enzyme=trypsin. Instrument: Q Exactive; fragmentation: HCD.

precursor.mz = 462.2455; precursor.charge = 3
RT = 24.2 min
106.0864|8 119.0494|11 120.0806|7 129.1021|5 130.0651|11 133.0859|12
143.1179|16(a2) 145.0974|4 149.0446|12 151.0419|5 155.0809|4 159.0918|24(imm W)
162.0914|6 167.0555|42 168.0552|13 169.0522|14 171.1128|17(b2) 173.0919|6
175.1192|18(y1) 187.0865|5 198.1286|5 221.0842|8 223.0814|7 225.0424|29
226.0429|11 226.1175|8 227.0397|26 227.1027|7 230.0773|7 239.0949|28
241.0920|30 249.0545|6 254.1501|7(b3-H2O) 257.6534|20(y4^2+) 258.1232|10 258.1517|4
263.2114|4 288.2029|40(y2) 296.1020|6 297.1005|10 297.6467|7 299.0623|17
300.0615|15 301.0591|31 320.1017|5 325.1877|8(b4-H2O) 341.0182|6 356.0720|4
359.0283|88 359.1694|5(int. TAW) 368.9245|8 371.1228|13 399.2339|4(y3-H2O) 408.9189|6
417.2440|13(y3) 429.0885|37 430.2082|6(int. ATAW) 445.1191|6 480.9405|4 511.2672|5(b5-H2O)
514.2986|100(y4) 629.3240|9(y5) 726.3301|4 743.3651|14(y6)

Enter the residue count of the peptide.
12 residues.

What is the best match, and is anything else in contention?
1. VATAWLNDPEIR (0.99)

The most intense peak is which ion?
The peak at m/z 514.2986 comes from y4, that is, the last 4 residues (PEIR), charge 1+.

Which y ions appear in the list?
y1, y2, y3, y4, y5 and y6.

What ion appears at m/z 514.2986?
That peak, m/z 514.2986, is y4: the last 4 residues (PEIR), charge 1+.

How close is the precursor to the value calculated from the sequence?
The theoretical value, m/z 462.2455, yields a relative error of 0.0 ppm.